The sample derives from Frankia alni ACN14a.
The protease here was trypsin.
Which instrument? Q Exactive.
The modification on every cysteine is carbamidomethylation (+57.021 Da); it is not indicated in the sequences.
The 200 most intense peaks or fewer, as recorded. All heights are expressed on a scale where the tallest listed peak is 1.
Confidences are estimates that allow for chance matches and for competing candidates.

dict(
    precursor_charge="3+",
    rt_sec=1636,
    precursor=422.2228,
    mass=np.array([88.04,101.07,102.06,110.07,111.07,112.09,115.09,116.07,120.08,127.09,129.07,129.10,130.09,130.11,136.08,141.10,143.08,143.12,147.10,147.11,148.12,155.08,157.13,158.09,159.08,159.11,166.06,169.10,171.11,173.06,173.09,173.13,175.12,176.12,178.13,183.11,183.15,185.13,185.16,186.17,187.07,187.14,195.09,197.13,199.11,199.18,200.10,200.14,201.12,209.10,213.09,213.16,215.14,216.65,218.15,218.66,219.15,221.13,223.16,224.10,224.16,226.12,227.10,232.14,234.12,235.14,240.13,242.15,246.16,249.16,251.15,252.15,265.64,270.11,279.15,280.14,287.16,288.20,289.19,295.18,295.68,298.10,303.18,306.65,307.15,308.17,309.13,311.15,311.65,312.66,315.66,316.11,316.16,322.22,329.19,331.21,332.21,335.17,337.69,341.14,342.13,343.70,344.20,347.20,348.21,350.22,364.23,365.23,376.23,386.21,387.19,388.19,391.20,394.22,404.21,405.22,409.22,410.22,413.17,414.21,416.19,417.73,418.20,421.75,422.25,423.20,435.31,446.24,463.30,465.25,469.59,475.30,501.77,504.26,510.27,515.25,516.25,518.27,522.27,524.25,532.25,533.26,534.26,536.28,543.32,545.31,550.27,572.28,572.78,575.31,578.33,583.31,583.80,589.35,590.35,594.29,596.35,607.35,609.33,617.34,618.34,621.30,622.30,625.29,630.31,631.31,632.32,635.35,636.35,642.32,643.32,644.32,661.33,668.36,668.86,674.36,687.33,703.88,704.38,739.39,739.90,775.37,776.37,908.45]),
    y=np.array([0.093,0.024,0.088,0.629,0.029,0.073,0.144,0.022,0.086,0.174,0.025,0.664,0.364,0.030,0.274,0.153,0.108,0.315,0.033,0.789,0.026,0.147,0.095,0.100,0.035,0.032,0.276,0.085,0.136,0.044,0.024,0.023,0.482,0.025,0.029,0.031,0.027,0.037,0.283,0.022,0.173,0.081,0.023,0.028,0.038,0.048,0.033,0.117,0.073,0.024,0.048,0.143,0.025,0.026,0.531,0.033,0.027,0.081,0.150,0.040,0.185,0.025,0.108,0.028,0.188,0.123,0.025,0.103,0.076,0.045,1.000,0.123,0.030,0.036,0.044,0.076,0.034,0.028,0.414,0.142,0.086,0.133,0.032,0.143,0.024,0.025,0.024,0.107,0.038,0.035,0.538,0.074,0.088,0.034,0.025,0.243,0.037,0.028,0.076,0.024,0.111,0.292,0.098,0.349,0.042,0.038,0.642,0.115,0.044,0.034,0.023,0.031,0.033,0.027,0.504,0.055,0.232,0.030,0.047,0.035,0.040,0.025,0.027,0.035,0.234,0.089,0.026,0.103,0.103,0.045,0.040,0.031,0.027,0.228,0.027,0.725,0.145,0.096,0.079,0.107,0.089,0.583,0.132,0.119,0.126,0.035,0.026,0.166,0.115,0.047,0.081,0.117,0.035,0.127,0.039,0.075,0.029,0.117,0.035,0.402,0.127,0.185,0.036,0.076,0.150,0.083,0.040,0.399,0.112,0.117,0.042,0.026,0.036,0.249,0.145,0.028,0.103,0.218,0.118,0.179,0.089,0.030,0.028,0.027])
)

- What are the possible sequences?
  1. IHLVDGPEDAAK (prob. 99%)

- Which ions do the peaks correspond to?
  imm. D: 88.04
imm. E: 102.06
imm. H: 110.07
imm. H+i: 111.07
AA-CO internal: 115.09
GP-CO internal: 127.09
y1-H2O: 129.10
y1-NH3: 130.09
y1-H2O+i: 130.11
AA internal: 143.08
y1: 147.11
y1+i: 148.12
GP internal: 155.08
DA-CO internal: 159.08
DG internal: 173.06
LV-CO internal: 185.16
LV-CO internal+i: 186.17
DA internal: 187.07
PE-CO internal: 199.11
y2-H2O: 200.14
y2-NH3: 201.12
LV internal: 213.16
y2: 218.15
a2: 223.16
PE internal: 227.10
b2: 251.15
b2+i: 252.15
DGP internal: 270.11
y3: 289.19
EDA-H2O internal: 298.10
y6-H2O^2: 306.65
y6-H2O^2+i: 307.15
y6^2: 315.66
EDA internal: 316.11
y6^2+i: 316.16
y7-H2O^2: 335.17
PED internal: 342.13
HLV internal: 350.22
b3: 364.23
y4-NH3: 387.19
y4: 404.21
PEDA internal: 413.17
a4: 435.31
b4: 463.30
HLVD internal: 465.25
y5-H2O: 515.25
y5-H2O+i: 516.25
y5: 533.26
y5+i: 534.26
b5: 578.33
a6: 607.35
b6-H2O: 617.34
b6-H2O+i: 618.34
y6: 630.31
y6+i: 631.31
b6: 635.35
b6+i: 636.35
y7: 687.33

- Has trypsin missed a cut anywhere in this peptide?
  Zero.

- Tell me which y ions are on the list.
  y1, y2, y3, y4, y5, y6 and y7.